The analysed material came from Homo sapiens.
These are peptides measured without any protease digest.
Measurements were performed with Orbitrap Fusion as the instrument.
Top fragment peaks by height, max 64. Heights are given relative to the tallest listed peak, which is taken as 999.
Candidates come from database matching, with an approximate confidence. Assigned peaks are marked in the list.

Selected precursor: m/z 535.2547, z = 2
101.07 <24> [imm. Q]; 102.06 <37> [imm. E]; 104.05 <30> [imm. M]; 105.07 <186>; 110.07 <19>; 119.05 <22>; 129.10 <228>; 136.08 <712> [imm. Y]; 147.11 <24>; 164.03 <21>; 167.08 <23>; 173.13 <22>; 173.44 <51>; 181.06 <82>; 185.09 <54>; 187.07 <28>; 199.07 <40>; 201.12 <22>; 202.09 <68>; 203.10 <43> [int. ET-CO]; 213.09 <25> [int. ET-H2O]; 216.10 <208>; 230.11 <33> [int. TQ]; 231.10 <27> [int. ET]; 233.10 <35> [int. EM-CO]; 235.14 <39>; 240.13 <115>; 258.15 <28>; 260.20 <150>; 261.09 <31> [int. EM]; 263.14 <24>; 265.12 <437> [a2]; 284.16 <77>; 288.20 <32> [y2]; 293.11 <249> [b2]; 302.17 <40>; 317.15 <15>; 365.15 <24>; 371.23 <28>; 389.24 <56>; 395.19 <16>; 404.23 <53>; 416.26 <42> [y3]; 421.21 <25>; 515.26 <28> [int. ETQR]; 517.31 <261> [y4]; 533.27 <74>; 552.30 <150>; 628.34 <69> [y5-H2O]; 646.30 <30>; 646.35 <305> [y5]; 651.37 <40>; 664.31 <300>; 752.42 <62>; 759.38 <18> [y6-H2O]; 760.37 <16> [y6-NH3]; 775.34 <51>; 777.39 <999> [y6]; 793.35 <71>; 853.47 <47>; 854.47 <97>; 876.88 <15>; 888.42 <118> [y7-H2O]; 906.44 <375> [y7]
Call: YEMETQRI
Certainty: firm, 99%
Monoisotopic mass: 1068.4910 Da
Explained intensity: 59%
Protein match: Neurofibromin (NF1, P21359)
Protein positions: 2577-2584
Organism: Homo sapiens
Residues whose order the peaks leave open: R7-I8